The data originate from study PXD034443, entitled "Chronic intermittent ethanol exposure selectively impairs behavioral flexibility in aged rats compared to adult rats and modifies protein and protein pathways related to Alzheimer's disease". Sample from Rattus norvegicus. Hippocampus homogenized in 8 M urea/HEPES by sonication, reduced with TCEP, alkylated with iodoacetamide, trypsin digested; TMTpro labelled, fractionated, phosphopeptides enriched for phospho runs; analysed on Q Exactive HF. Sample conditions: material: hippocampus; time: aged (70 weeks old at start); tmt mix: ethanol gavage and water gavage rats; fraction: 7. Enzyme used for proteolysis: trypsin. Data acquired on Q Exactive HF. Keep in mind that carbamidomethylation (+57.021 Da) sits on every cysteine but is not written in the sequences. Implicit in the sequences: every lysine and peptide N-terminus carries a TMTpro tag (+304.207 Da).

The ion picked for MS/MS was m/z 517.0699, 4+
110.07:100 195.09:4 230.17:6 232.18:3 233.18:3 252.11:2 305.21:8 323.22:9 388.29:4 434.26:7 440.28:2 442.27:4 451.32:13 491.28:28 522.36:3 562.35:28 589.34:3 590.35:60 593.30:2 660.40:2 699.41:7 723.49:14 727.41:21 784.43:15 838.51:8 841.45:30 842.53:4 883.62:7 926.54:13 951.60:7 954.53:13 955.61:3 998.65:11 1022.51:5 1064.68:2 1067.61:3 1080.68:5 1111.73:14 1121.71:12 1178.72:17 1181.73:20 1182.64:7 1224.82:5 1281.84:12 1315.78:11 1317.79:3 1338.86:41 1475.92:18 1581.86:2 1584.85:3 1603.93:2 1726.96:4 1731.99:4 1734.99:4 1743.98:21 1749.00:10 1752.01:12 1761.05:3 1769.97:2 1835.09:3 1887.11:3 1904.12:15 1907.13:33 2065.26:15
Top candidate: EGVHGGLIN[+0.9840]KK
Assignment confidence: confident
Modified residues: deamidation on N9
Mass error: -0.4 ppm
Cleavages seen: 10 of 10
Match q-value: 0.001
Protein match: Profilin-1 (Pfn1, P62963)
Taxon: Rattus norvegicus
Identified fragments:
110.07 100 H immonium
195.09 4 internal HG
230.17 6 unassigned
232.18 3 unassigned
233.18 3 unassigned
252.11 2 internal HGG
305.21 8 whole tag
323.22 9 unassigned
388.29 4 unassigned
434.26 7 b1
440.28 2 unassigned
442.27 4 unassigned
451.32 13 y1
491.28 28 b2
522.36 3 unassigned
562.35 28 a3
589.34 3 unassigned
590.35 60 b3
593.30 2 unassigned
660.40 2 unassigned
699.41 7 a4
723.49 14 unassigned
727.41 21 b4
784.43 15 b5
838.51 8 unassigned
841.45 30 b6
842.53 4 unassigned
883.62 7 y2
926.54 13 a7
951.60 7 unassigned
954.53 13 b7
955.61 3 unassigned
998.65 11 y3
1022.51 5 unassigned
1064.68 2 unassigned
1067.61 3 b8
1080.68 5 unassigned
1111.73 14 y4
1121.71 12 unassigned
1178.72 17 unassigned
1181.73 20 unassigned
1182.64 7 b9
1224.82 5 y5
1281.84 12 y6
1315.78 11 unassigned
1317.79 3 unassigned
1338.86 41 y7
1475.92 18 y8
1581.86 2 unassigned
1584.85 3 unassigned
1603.93 2 unassigned
1726.96 4 unassigned
1731.99 4 unassigned
1734.99 4 unassigned
1743.98 21 unassigned
1749.00 10 unassigned
1752.01 12 unassigned
1761.05 3 unassigned
1769.97 2 unassigned
1835.09 3 unassigned
1887.11 3 unassigned
1904.12 15 unassigned
1907.13 33 unassigned
2065.26 15 precursor